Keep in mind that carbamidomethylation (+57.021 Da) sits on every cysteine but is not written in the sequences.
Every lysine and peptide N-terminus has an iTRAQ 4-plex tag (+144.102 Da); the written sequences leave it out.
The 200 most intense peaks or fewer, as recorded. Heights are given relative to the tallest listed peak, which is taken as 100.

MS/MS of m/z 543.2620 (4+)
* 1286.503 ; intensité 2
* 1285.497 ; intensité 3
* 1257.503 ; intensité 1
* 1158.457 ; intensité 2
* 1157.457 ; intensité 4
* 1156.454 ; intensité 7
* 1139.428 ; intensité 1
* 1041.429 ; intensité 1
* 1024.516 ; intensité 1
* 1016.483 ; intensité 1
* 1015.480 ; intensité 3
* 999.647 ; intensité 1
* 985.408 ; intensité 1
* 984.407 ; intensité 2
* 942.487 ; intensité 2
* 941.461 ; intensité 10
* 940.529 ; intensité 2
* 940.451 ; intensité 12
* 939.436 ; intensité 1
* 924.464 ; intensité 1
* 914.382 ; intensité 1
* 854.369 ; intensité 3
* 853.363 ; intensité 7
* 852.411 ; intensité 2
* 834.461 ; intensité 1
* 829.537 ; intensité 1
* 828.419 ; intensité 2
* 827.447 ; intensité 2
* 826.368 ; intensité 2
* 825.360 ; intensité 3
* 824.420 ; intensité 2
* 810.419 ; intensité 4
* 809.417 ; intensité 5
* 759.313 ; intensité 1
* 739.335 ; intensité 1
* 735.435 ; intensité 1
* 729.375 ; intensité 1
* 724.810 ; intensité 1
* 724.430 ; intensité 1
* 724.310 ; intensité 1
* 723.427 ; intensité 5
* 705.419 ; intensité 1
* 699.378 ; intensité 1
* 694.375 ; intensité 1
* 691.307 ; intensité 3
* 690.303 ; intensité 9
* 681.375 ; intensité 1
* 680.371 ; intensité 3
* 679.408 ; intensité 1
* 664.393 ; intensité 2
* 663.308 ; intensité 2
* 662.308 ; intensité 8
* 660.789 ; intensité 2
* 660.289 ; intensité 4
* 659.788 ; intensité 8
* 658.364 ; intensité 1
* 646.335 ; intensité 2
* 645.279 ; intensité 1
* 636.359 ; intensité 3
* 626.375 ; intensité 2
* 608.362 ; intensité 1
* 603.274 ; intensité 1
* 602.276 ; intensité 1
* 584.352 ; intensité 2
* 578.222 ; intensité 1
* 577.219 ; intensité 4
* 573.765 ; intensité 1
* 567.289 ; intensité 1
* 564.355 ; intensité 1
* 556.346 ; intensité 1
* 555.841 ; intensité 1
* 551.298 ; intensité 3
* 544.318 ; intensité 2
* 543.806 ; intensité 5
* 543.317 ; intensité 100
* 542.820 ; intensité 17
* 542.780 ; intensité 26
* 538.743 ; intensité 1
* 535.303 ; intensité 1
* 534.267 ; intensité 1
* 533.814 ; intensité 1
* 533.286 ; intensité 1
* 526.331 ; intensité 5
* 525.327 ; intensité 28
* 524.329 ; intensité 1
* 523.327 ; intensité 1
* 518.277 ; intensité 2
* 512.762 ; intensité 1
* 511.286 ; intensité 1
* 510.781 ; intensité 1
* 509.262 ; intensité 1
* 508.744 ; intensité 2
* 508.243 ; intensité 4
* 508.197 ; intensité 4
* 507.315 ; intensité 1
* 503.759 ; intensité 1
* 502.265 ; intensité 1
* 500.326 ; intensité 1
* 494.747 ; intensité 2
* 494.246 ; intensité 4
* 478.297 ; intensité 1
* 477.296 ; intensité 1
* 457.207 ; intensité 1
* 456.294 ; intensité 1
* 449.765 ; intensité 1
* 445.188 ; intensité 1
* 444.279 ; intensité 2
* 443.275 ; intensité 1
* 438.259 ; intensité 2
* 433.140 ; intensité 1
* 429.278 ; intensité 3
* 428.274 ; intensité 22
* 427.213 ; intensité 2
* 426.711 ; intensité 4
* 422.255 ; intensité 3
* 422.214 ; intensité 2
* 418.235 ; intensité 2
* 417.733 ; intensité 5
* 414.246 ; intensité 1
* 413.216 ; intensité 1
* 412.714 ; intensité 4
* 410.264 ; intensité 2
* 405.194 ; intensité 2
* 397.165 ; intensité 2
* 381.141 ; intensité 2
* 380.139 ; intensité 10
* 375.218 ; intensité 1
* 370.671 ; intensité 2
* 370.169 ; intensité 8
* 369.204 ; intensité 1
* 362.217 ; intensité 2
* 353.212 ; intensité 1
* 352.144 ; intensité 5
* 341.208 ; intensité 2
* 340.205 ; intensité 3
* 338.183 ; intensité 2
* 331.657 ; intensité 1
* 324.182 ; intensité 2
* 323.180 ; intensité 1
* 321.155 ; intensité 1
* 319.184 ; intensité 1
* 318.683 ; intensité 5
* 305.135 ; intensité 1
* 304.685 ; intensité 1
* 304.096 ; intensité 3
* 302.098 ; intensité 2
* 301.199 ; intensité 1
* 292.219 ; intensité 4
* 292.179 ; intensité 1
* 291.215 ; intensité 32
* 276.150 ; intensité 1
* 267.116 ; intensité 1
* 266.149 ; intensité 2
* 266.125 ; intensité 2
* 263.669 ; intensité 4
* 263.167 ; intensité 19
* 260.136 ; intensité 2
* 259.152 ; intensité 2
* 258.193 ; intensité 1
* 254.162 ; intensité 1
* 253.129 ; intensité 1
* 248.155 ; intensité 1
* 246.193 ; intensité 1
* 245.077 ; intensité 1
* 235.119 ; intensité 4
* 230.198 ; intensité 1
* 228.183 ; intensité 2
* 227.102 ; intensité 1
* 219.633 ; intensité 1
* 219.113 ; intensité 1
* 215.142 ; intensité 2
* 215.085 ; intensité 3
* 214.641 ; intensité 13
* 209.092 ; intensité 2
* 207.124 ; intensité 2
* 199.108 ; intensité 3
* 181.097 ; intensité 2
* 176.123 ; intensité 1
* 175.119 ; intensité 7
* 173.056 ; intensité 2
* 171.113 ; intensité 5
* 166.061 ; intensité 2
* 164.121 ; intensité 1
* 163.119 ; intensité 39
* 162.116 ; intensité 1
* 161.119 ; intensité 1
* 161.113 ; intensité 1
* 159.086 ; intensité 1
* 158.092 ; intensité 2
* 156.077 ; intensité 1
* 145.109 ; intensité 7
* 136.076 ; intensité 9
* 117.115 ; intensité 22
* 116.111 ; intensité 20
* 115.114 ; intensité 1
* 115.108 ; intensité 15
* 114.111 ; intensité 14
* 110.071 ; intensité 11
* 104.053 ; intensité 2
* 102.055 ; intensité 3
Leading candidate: CVHQ(-17.03)SLYMGDEPTPHK (0.70)
Assignments:
102.055 immonium E
104.053 immonium M
110.071 immonium H
114.111 reporter ion
115.108 reporter ion
115.114 reporter ion
116.111 reporter ion
117.115 reporter ion
136.076 immonium Y
145.109 tag ion
171.113 int. PT-CO
173.056 int. GD
181.097 int. PT-H2O
199.108 int. PT
207.124 int. PH-CO
209.092 int. EP-H2O
214.641 y2(2+)
215.142 y2(2+)+i
227.102 int. EP
235.119 int. PH
245.077 int. DE
263.167 y3(2+)
263.669 y3(2+)+i
291.215 y1
292.219 y1+i
302.098 int. GDE
304.096 int. MGD
304.685 y4-H2O(2+)
353.212 y5-H2O(2+)
362.217 y5(2+)
370.169 b5(2+)
370.671 b5(2+)+i
410.264 y2-H2O
417.733 y6-H2O(2+)
418.235 y6-H2O(2+)+i
426.711 b6(2+)
427.213 b6(2+)+i
428.274 y2
429.278 y2+i
433.140 int. MGDE
503.759 y8-H2O(2+)
507.315 y3-H2O
508.243 b7(2+)
508.744 b7(2+)+i
512.762 y8(2+)
525.327 y3
526.331 y3+i
573.765 b8(2+)
602.276 b9(2+)
608.362 y4-H2O
626.375 y4
659.788 b10(2+)
660.289 b10(2+)+i
660.789 b10(2+)+2i
705.419 y5-H2O
723.427 y5
724.310 b11(2+)
724.430 y5+i
724.810 b11(2+)+i
739.335 b5
824.420 a6
834.461 y6-H2O
852.411 b6
1015.480 b7
1016.483 b7+i
1024.516 y8

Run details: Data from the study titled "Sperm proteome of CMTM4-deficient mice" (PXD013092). The sample comes from Mus musculus. The sample: material: sperm; itraq mix: Cmtm4 knockout and wild type. Digestion was done with trypsin. Spectra were acquired on Q Exactive.